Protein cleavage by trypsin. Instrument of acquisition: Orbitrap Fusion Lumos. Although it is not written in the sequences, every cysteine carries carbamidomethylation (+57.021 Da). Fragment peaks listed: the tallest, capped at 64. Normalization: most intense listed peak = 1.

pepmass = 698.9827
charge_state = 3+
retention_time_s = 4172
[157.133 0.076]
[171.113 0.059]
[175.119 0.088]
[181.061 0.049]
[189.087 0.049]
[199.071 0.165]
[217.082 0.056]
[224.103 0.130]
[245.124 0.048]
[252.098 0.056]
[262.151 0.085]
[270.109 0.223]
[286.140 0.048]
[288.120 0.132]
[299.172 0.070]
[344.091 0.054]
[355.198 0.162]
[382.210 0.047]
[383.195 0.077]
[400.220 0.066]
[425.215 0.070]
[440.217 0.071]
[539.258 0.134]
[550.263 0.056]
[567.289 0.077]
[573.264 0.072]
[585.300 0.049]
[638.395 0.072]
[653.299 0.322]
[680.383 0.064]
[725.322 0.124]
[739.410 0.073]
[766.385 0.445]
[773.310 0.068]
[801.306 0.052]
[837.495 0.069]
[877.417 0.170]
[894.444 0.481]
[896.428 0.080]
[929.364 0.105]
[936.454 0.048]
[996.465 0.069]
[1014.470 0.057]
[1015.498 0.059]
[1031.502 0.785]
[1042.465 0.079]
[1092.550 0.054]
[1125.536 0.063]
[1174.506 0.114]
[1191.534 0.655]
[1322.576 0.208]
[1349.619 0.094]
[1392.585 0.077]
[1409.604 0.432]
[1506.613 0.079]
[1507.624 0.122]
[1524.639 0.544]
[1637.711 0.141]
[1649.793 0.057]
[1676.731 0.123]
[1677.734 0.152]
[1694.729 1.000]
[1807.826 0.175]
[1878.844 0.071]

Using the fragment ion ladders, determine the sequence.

The precursor ion at m/z 698.9827 carries charge 3+, so its neutral mass is 2093.926 Da.

y ladder, read from the C-terminal end, beginning with water plus a proton (19.018):
y1 175.119: +156.101 = R
y2 262.151: +87.032 = S
y3 425.215: +163.064 = Y
y4 539.258: +114.043 = N
y5 653.299: +114.041 = N
y6 766.385: +113.086 = L/I
y7 894.444: +128.059 = Q
y8 1031.502: +137.058 = H
y9 1191.534: +160.032 = C(+57.02)
y10 1322.576: +131.042 = M
y11 1409.604: +87.028 = S
y12 1524.639: +115.035 = D
y13 1637.711: +113.072 = L/I
y14 1694.729: +57.018 = G
y15 1807.826: +113.097 = L/I
y16 1878.844: +71.018 = A
Delta mass, final y ion to intact peptide (MH+): 216.09 = tentatively D + T, or E + S, order unknown

b ions, from the N-terminus, starting at a proton (1.007):
b2 217.082: +216.075 = tentatively D + T, or E + S, order unknown
b3 288.120: +71.038 = A

These singly charged ions give only part of the sequence: (216.075 Da)ALGLDSMCHQLNNYSR. Read L as L or I.

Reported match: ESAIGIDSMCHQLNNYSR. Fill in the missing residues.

The gap of 216.075 is ES, calculated 216.075.
Peptide mass: 2093.926 Da (calculated).

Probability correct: 99%
Peaks accounted for:
171.11  int. IG
175.12  y1
189.09  a2
199.07  b2-H2O
217.08  b2
245.12  y2-NH3
262.15  y2
270.11  b3-H2O
286.14  int. GID
288.12  b3
383.20  b4-H2O
425.22  y3
440.22  b5-H2O
539.26  y4
653.30  y5
766.39  y6
877.42  y7-NH3
894.44  y7
1014.47  y8-NH3
1031.50  y8
1174.51  y9-NH3
1191.53  y9
1322.58  y10
1392.59  y11-NH3
1409.60  y11
1506.61  y12-H2O
1507.62  y12-H2O+i
1524.64  y12
1637.71  y13
1676.73  y14-H2O
1677.73  y14-H2O+i
1694.73  y14
1807.83  y15
1878.84  y16